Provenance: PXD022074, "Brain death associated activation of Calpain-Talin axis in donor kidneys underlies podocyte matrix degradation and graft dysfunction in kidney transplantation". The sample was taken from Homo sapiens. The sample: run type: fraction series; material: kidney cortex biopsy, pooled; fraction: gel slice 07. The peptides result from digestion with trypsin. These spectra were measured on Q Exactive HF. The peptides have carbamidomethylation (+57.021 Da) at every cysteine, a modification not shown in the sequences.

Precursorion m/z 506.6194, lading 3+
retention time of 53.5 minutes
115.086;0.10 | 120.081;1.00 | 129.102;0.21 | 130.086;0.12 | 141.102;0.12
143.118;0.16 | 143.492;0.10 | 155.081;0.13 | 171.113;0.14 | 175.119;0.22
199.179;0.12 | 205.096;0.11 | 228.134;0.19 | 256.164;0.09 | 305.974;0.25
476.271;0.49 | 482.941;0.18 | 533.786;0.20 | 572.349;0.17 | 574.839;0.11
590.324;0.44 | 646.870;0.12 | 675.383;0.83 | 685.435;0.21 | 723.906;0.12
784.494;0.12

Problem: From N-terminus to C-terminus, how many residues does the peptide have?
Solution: 14 residues in total.

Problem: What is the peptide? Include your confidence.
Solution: APGLLDSLYGTVRR
Reliability: 99%
Other candidates: none

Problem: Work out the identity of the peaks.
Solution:
175.119: y1
476.271: y8++
533.786: y9++
590.324: y10++
646.870: y11++
675.383: y12++
723.906: y13++
482.941: y13+++
141.102: a2
143.118: internal GL-CO
155.081: internal PG
171.113: internal GL